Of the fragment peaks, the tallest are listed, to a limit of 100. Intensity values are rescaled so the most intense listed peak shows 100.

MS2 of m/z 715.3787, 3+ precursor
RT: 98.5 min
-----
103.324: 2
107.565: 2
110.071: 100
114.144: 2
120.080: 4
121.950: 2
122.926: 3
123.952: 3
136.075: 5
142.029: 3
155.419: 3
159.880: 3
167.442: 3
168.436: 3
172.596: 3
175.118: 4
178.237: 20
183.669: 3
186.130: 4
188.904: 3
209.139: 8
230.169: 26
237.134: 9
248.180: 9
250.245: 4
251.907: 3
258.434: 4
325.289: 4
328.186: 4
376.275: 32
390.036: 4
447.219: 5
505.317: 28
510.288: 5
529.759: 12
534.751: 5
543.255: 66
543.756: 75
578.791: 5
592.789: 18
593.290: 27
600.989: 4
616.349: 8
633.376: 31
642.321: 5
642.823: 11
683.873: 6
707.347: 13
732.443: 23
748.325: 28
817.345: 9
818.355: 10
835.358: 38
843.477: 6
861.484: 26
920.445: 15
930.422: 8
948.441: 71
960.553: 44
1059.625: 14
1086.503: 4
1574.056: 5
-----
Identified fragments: 376.275: y1; 505.317: y2; 633.376: y3; 732.443: y4; 861.484: y5; 960.553: y6; 1059.625: y7; 447.219: b2; 748.325: b4; 835.358: b5; 948.441: b6; 543.255: b7^2+; 592.789: b8^2+; 642.321: b9^2+; 616.349: y3-NH3; 843.477: y5-H2O; 817.345: b5-H2O; 920.445: a6; 209.139: HV-CO internal; 237.134: HV internal; 328.186: VVE internal; 110.071: Imm-H; 230.169: whole tag; 543.756: b7^2+ 13C
Peptide call: [TMT6plex]-GC[Carbamidomethyl]WDSIHVVEVQEK[TMT6plex]
Match probability: 99%
Other candidates: n/a
Mods: a TMT 6/10/11-plex tag on the N-terminus, carbamidomethylation on C2 and a TMT 6/10/11-plex tag on K14
Elemental formula: C89[13C]8H152N22[15N]2O28S
Theoretical neutral mass: 2143.1138 Da
Explained intensity: 76%
Protein's organism: Felis catus
Residues the ladder does not order: G1-C2, W3-D4

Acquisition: Material from Felis catus was analysed. The sample: material: kidney cortex. Digestion enzyme: trypsin. The instrument used was Orbitrap Fusion Lumos.